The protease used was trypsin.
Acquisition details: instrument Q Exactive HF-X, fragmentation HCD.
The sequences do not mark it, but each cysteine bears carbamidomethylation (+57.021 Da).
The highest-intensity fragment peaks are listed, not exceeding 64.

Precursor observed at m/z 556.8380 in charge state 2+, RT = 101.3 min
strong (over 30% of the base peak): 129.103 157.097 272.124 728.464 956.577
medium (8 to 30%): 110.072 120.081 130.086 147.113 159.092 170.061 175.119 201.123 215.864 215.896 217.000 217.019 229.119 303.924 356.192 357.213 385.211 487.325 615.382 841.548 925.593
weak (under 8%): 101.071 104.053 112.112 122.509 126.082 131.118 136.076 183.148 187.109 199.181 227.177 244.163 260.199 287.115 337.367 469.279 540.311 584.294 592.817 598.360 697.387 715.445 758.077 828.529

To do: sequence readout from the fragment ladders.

Precursor m/z 556.8380 at 2+ works out to 1111.661 Da neutral mass.

Here is the y series, read from the C-terminus and starting from water plus a proton (19.018):
y1 147.113: +128.095 = K
y2 260.199: +113.086 = L/I
y4 487.325: +227.126 = a gap (could be A + R, or L/I + N, or Q + V, in either order)
y5 615.382: +128.057 = Q
y6 728.464: +113.082 = L/I
y7 841.548: +113.084 = L/I
y8 956.577: +115.029 = D
What remains between the final y ion and the whole peptide (MH+)? 156.09 = a gap (could be R, or G + V, in either order)

b-ion ladder, read starting at the N-terminus, from a single proton (1.007):
b 157.097: +156.090 = a gap (could be R, or G + V, in either order)
b 272.124: +115.027 = D
b 385.211: +113.087 = L/I

These steps get as far as (156.090 Da)DLLQ(227.126 Da)LK, leaving the gaps open. Read L as L or I.

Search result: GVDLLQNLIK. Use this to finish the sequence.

156.090 Da is GV, whose residues add up to 156.090.
227.126 Da is NL, whose residues add up to 227.127.
The whole peptide comes to 1111.660 Da, against 1111.661 measured.

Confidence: 99%
Annotated peaks:
immonium Q 101.071
a2 129.103
y1-17 130.086
y1 147.113
b2 157.097
int(LL-28) 199.181
int(DL-28) 201.123
int(LL) 227.177
int(DL) 229.119
y2 260.199
b3 272.124
int(LQN) 356.192
a4 357.213
b4 385.211
int(LLQN) 469.279
y4 487.325
y5-17 598.360
y5 615.382
y6 728.464
y7 841.548
y8 956.577